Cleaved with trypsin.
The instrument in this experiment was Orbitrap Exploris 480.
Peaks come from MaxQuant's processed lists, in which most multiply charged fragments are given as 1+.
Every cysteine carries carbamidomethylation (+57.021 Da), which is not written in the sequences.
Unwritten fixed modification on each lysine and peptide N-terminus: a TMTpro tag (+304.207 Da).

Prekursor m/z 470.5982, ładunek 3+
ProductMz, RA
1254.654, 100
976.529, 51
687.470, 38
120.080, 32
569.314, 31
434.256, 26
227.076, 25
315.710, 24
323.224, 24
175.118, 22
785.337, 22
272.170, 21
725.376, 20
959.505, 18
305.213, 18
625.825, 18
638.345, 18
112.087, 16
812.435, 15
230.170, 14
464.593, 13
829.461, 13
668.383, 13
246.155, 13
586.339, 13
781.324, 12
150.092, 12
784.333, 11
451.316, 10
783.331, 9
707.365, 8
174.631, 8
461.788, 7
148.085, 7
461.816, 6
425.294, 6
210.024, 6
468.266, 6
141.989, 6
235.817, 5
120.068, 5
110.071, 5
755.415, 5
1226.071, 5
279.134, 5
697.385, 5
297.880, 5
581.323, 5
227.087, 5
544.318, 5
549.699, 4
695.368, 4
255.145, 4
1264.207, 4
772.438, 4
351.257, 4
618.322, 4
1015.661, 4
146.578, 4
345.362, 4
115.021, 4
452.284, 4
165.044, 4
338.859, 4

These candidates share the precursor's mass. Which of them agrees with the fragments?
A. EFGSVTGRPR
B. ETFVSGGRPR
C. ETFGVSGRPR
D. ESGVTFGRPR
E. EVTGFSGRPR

Option A, EFGSVTGRPR. The number of matched b and y ions is 10 for A, 4 for B, 4 for C, 4 for D and 4 for E.

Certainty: 99%
Ions assigned: [(112.087, "imm(R-NH3)"), (120.080, "imm(F)"), (175.118, "y1"), (255.145, "y2-NH3"), (272.170, "y2"), (305.213, "cleaved tag"), (434.256, "b1"), (464.593, "precursor-H2O+++"), (468.266, "y4-NH3"), (569.314, "y5-NH3"), (581.323, "b2"), (586.339, "y5"), (638.345, "b3"), (668.383, "y6-NH3"), (697.385, "a4"), (707.365, "b4-H2O"), (725.376, "b4"), (755.415, "y7-NH3"), (772.438, "y7"), (812.435, "y8-NH3"), (829.461, "y8"), (959.505, "y9-NH3"), (976.529, "y9")]